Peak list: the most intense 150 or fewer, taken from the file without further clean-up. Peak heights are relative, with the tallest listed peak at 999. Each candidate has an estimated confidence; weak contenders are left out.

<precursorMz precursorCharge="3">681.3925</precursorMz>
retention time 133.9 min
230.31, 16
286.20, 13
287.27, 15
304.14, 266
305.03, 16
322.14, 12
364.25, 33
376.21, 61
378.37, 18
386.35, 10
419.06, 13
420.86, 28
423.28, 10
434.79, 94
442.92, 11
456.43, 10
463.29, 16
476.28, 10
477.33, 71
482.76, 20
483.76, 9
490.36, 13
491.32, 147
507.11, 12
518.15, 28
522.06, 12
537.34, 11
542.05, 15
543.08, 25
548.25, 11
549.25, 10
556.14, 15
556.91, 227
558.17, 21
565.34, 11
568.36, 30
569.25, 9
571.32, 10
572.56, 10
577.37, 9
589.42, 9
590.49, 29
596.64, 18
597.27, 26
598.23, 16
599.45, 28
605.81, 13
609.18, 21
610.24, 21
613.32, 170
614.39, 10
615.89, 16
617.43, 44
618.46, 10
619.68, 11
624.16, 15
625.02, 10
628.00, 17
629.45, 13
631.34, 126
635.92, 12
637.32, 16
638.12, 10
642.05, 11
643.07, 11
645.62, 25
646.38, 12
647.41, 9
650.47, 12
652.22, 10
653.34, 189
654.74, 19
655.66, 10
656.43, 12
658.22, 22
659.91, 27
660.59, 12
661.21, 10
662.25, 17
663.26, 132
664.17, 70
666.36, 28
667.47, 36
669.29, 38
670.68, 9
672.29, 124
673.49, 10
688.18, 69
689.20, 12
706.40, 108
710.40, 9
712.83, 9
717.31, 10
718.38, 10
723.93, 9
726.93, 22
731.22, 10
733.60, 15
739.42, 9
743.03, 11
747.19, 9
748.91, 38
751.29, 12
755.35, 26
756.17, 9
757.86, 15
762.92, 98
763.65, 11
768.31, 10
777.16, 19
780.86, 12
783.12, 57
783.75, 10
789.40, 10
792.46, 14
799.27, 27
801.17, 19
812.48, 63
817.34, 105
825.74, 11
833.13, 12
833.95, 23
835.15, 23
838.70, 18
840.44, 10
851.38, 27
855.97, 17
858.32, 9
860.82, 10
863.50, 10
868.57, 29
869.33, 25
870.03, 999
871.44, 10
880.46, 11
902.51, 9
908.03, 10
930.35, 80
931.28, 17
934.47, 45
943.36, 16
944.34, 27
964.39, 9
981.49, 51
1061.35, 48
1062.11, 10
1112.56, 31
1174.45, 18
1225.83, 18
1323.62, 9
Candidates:
1. [TMT6plex]-RQQLLLMLEGLVDER (very strong, 99%)
Mods: a TMT 6/10/11-plex tag on the N-terminus | Explained intensity: 54% | Bonds covered: 11 of 14 | Protein's organism: Mus musculus | Observed mass: 2041.156 Da | Residues the ladder does not order: R1-L4
Marked peaks:
304.14,y2
434.79,b5^2
491.32,b6^2
518.15,y4
556.91,b7^2
613.32,b8^2
631.34,y5
688.18,y6
689.20,y6 isotope
706.40,b10^2
755.35,b4
756.17,b4 isotope
762.92,b11^2
799.27,y7-18
812.48,b12^2
817.34,y7
851.38,b5-17
868.57,b5
870.03,b13^2
930.35,y8
931.28,y8 isotope
934.47,b14^2
981.49,b6
1061.35,y9
1112.56,b7

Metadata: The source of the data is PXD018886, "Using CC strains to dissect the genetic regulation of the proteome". The sample under study is from Mus musculus. The proteins underwent trypsin digestion. Fragmentation: CID; instrument: Orbitrap Fusion Lumos. Low-resolution MS/MS; allow 0.5 m/z on fragment masses.